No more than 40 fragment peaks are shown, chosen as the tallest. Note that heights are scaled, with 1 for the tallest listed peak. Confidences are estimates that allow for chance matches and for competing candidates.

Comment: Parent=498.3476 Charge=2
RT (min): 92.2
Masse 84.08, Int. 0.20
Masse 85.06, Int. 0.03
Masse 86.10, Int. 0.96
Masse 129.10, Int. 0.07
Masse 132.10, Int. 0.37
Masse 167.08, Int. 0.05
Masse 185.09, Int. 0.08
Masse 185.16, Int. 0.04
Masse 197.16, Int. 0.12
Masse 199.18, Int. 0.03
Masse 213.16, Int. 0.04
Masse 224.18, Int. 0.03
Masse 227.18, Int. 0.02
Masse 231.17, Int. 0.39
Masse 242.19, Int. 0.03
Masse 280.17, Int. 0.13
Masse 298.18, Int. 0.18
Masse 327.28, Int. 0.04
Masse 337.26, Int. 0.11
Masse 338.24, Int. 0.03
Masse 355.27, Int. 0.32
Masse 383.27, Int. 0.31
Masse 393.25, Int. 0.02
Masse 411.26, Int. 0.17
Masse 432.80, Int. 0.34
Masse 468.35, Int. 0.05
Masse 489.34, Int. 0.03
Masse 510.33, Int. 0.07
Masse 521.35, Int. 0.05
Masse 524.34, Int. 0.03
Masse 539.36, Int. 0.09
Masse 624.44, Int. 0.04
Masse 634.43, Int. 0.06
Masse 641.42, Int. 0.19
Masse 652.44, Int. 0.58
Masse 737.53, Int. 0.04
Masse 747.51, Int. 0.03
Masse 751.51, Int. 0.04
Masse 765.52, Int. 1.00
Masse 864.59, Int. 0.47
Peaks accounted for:
* 132.10 = y1 +L
* 231.17 = y2 +V
* 641.42 = y6
* 242.19 = b2 +KL
* 355.27 = b3 +I
* 539.36 = b5 +PS
* 652.44 = b6 +I
* 765.52 = b7 +I
* 383.27 = b7++
* 864.59 = b8 +V
* 432.80 = b8++
* 213.16 = y2-H2O
* 224.18 = b2-H2O
* 337.26 = b3-H2O
* 338.24 = b3-NH3
* 521.35 = b5-H2O
* 634.43 = b6-H2O
* 747.51 = b7-H2O
* 327.28 = a3
* 624.44 = a6
* 737.53 = a7
* 489.34 = p-H2O++
* 167.08 = PS-H2O internal
* 185.09 = PS internal
* 199.18 = LI-CO internal
* 227.18 = LI internal
* 280.17 = IPS-H2O internal
* 298.18 = IPS internal
* 411.26 = LIPS internal
* 510.33 = PSIIV internal
* 84.08 = imm K-NH3
* 86.10 = imm L/I
Match: KLIPSIIVL
Match confidence: 0.99
Modified residues: none; Molecular formula: C49H90N10O11; Monoisotopic mass: 994.6791 Da; Error: +1.6 ppm; Explained intensity: 94%; Backbone bonds with an ion: 6 of 8; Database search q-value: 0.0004

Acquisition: Sample source (organism): Homo sapiens. Sample conditions: run type: fraction series; strain: SK-N-MC expressing HLA-A*02:01; material: cells; health: Ewing sarcoma; treatment: interferon gamma; dose: 100 IU/mL; time: 24 h; extract: HLA class I peptides (bb7.2 immunoprecipitation); fraction: 8. Proteolytic digestion was not part of the sample preparation. How were the spectra acquired? On Orbitrap Fusion, using HCD.